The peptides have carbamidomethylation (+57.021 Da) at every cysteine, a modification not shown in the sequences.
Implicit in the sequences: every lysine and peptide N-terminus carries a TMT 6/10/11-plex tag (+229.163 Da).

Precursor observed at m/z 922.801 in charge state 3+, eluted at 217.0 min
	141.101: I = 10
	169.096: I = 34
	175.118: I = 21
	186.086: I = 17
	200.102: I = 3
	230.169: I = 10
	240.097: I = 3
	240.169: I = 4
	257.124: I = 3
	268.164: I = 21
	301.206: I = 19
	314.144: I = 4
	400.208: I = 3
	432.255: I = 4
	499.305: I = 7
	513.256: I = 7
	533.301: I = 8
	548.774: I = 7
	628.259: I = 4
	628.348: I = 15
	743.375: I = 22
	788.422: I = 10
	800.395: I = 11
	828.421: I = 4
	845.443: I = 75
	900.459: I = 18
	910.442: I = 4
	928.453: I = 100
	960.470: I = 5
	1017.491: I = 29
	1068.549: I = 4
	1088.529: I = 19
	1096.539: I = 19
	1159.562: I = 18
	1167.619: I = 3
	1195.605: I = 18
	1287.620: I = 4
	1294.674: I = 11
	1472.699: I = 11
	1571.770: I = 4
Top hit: APTEDGQPAVVGQQAAGDGPSATSAVR
Reliability: 0.99
Alternatives: nothing close
Calculated mass: 2765.3783 Da | Share of listed intensity explained: 96% | Bonds covered: 19 of 26 | Protein match: Heterokaryon incompatibility domain-containing protein (CHLRE_05g245700v5, A0A2K3DS63) | Species: Chlamydomonas reinhardtii | Precursor neutral mass: 2765.381 Da | Stretches of unproven order: P2-T3, P8-A9, G12-Q13, P20-A22, S24-V26
Fragment assignments: 928.453 [b7+], 845.443 [y9+], 169.096 [PA internal], 1017.491 [y11+], 743.375 [b5+], 175.118 [y1+], 268.164 [PAV internal], 1096.539 [b9+], 1088.529 [y12+], 301.206 [b1+], 900.459 [a7+], 1195.605 [b10+], 1159.562 [y13+], 186.086 [GQ internal], 628.348 [b4+], 1472.699 [y16+], 1294.674 [b11+], 800.395 [b6+], 788.422 [y8+], 230.169 [cleaved tag], 141.101 [PA-CO internal], 533.301 [y5+], 499.305 [b3+], 960.470 [y10+], 432.255 [y4+], 314.144 [GQQ internal], 1287.620 [y14+], 1571.770 [y17+], 628.259 [PTEDGQ internal], 828.421 [y9-NH3+], 910.442 [b7-H2O+], 1068.549 [a9+], 257.124 [QQ internal], 1167.619 [a10+], 200.102 [QA internal]

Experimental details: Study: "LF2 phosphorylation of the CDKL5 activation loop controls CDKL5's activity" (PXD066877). The sample analysed here came from Chlamydomonas reinhardtii. Recorded for this sample: method: TMT 6-plex, Q Exactive Plus. Cleavage enzyme: trypsin. Fragmentation technique: HCD.